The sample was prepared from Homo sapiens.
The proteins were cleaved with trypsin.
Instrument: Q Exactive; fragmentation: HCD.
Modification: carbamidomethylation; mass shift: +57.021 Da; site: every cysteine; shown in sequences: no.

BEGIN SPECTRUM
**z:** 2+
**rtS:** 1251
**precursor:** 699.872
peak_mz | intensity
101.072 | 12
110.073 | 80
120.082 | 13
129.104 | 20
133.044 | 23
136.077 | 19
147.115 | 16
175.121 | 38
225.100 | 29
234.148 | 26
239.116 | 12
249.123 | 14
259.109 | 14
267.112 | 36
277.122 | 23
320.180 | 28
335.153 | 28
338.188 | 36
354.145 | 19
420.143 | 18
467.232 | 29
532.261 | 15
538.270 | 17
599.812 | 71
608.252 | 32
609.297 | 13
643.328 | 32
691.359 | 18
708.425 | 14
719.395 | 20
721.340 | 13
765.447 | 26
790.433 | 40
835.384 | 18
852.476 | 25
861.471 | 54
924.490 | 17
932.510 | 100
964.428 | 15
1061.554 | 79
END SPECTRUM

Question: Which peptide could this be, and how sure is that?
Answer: ISHEAAACITGLR
P(correct): 99%

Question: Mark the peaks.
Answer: y1+ +R = 175.121, y6+ = 719.395, y7+ +A = 790.433, y8+ +A = 861.471, y9+ +A = 932.510, y10+ +E = 1061.554, y11++ +H = 599.812, y12++ +S = 643.328, b3+ +ISH = 338.188, b4+ +E = 467.232, b5+ +A = 538.270, b3-H2O+ = 320.180, parent-NH3++ = 691.359, int. SH = 225.100, int. HE-CO = 239.116, int. HE = 267.112, int. SHE = 354.145, H immonium = 110.073, C(cam) immonium = 133.044

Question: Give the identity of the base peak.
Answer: The annotation at m/z 932.510 is y9+, which stands for the last 9 residues (AAACITGLR), charge 1+.

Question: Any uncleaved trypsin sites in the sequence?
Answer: There are none.